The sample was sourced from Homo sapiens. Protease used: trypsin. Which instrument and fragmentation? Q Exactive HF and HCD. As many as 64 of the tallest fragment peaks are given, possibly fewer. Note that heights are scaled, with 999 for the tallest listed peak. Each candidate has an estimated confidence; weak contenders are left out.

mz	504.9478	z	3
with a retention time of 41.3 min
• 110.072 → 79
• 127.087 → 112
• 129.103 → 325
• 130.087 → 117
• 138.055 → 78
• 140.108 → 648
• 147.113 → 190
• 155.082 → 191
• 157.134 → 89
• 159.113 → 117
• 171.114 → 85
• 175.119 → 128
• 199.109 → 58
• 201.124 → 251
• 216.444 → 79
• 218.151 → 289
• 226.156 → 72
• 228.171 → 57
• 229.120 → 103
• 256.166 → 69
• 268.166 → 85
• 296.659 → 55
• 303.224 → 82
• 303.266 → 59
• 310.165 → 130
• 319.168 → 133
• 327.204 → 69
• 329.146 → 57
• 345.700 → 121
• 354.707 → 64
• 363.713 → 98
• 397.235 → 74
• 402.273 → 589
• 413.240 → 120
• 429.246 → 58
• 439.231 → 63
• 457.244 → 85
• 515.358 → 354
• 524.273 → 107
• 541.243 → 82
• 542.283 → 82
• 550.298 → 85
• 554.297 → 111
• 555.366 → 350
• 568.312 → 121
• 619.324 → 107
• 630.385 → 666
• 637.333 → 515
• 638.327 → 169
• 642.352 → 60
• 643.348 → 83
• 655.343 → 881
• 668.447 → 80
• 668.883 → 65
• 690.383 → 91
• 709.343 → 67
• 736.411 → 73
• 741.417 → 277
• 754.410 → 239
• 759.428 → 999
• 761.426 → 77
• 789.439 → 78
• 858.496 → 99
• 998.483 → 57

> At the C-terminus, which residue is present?
Lysine (K)

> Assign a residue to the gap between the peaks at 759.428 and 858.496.
Subtraction gives 99.068, which matches the residue mass of valine (V) (99.068).

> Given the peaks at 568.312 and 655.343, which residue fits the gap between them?
The difference is 87.031, which corresponds to serine (S), residue mass 87.032.

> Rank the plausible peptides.
TPKGPSSVEDIK(prop)AK (good)

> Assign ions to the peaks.
* 127.087 = internal GP-CO
* 129.103 = y1-H2O
* 130.087 = y1-NH3
* 147.113 = y1
* 155.082 = internal GP
* 171.114 = a2
* 199.109 = b2
* 201.124 = y2-NH3
* 218.151 = y2
* 226.156 = internal PK
* 228.171 = internal K(prop)A-CO
* 229.120 = internal VE
* 256.166 = internal K(prop)A
* 319.168 = b7-H2O^2
* 327.204 = b3
* 329.146 = internal GPSS
* 402.273 = y3
* 413.240 = internal DIK(prop)
* 515.358 = y4
* 542.283 = internal EDIK(prop)
* 550.298 = b6-H2O
* 554.297 = internal PKGPSS
* 568.312 = b6
* 630.385 = y5
* 637.333 = b7-H2O
* 655.343 = b7
* 741.417 = y6-H2O
* 754.410 = b8
* 759.428 = y6
* 858.496 = y7
* 998.483 = b10